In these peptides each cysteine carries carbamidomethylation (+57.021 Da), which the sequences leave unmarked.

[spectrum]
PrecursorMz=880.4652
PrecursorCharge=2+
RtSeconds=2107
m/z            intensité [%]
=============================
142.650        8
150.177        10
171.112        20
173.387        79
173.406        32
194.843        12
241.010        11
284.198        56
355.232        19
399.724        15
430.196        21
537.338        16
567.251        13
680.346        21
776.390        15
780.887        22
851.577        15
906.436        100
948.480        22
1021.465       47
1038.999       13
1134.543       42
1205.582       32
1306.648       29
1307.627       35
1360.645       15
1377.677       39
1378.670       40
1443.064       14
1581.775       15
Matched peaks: y8 = 906.44 | b3 = 284.20 | y9 = 1021.47 | y10 = 1134.54 | y13 M+1 = 1378.67 | y13 = 1377.68 | y11 = 1205.58 | y12 = 1306.65 | y4 = 430.20 | y6 = 680.35 | b2 = 171.11 | b6-H2O = 537.34 | y13-NH3 = 1360.65 | y5 = 567.25
Top hit: VALVATAIDPELHPANE
ID confidence: almost certain, 99%
Not ruled out: n/a
Mods: none
Elemental formula: C78H126N20O26
Monoisotopic mass: 1758.9152 Da
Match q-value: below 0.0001
Organism: Ferrimicrobium acidiphilum
Cleavage: one end was not made by the enzyme
Residues whose order the peaks leave open: V1-A2, P10-E11, P14-E17

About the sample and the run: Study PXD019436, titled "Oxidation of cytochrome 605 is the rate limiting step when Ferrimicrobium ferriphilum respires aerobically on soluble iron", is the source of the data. This sample is of Ferrimicrobium acidiphilum DSM 19497 origin. Digest: trypsin. Spectra from Orbitrap Fusion, fragmentation method HCD.